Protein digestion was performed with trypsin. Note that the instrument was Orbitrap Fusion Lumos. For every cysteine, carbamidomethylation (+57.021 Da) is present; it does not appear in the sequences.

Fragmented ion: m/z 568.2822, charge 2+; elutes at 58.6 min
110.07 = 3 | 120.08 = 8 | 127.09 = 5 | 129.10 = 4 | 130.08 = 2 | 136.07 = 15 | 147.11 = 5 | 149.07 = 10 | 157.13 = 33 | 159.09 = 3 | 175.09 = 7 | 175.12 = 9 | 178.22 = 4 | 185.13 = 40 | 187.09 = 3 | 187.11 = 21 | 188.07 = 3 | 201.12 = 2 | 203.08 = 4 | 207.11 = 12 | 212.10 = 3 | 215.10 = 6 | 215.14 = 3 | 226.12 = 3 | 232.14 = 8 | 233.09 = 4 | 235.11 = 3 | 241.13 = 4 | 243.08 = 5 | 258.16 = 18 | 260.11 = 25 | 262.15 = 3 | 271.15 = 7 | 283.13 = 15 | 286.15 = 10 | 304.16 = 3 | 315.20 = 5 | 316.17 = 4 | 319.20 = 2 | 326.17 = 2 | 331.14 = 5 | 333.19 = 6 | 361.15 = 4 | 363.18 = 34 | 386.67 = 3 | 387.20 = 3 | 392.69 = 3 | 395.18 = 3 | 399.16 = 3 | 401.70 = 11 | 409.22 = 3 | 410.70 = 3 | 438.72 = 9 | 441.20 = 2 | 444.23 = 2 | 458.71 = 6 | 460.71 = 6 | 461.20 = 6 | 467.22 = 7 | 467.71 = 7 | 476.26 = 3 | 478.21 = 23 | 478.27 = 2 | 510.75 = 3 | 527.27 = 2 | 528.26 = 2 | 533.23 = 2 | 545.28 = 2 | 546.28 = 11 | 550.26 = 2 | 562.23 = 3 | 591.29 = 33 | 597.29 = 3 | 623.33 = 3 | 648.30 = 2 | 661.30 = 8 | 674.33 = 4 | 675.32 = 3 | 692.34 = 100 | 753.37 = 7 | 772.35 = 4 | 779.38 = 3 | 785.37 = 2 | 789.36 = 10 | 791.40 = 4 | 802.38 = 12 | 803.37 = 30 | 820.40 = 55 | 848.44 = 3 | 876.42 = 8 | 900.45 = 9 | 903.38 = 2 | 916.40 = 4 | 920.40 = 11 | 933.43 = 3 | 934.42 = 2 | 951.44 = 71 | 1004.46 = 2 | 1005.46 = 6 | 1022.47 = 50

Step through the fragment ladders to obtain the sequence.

The 2+ precursor at m/z 568.2822 corresponds to a neutral mass of 1134.550 Da.

y series, C-terminal end first, starting from the mass of water plus a proton (19.018):
y1 175.12: +156.10 = R
y2 232.14: +57.02 = G
y3 363.18: +131.04 = M
y4 478.21: +115.03 = D
y5 591.29: +113.08 = L/I
y6 692.34: +101.05 = T
y7 820.40: +128.06 = Q
y8 951.44: +131.04 = M
y9 1022.47: +71.03 = A
End of the y ladder to MH+: 113.09 = L/I

Stepping through the b ions from the N-terminus, beginning from a proton (1.007):
b2 185.13: +184.12 = a gap, perhaps A + L/I
b3 316.17: +131.04 = M
b4 444.23: +128.06 = Q
b5 545.28: +101.05 = T

Record: peptide IAMQTLDMGR, matched; mass 1134.553 Da, calculated. Note that the steps do not separate L from I.

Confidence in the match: 99%
Peak annotations:
ion	m/z
a(2)	157.13
internal AM-CO	175.09
y(1)	175.12
b(2)	185.13
internal AM	203.08
internal TL	215.14
y(2)	232.14
internal MQ	260.11
b(3)	316.17
internal AMQ	331.14
internal MQT	361.15
y(3)	363.18
y(7)-H2O 2+	401.70
y(7) 2+	410.70
b(4)	444.23
internal TLDM	461.20
y(8)-H2O 2+	467.22
y(8)-NH3 2+	467.71
y(4)	478.21
b(5)-H2O	527.27
b(5)	545.28
y(5)	591.29
y(6)-H2O	674.33
y(6)-NH3	675.32
y(6)	692.34
y(7)-H2O	802.38
y(7)-NH3	803.37
y(7)	820.40
y(8)-H2O	933.43
y(8)-NH3	934.42
y(8)	951.44
y(9)-H2O	1004.46
y(9)-NH3	1005.46
y(9)	1022.47